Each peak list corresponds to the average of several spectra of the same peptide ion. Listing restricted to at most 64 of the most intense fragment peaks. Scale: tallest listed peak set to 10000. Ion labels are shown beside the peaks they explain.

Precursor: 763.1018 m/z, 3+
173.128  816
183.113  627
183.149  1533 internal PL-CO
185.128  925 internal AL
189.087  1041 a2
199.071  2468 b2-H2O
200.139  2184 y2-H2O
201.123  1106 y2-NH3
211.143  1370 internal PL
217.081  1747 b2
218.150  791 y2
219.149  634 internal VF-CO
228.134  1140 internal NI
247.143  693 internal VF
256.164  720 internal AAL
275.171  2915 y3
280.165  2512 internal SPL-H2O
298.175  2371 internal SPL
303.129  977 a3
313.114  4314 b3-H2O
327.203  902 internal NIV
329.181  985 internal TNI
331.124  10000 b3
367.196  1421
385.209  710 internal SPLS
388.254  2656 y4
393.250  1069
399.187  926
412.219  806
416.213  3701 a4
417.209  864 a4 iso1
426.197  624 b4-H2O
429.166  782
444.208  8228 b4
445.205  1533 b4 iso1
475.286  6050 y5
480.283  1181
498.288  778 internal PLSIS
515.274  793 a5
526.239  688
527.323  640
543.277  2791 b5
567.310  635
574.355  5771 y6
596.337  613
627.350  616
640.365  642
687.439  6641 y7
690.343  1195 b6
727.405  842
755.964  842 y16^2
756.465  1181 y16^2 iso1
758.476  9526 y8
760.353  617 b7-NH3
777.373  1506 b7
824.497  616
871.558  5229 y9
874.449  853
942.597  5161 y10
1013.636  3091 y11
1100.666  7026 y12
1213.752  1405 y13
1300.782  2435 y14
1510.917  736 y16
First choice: DTNIVFSPLSISAALAIVSLGAK 0.50; DTNIVFSPLSISAALALVSLGAK 0.50
Mass alone cannot separate the I and L versions.

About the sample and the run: Species of origin: Mus musculus. Ion dissociation was performed by HCD.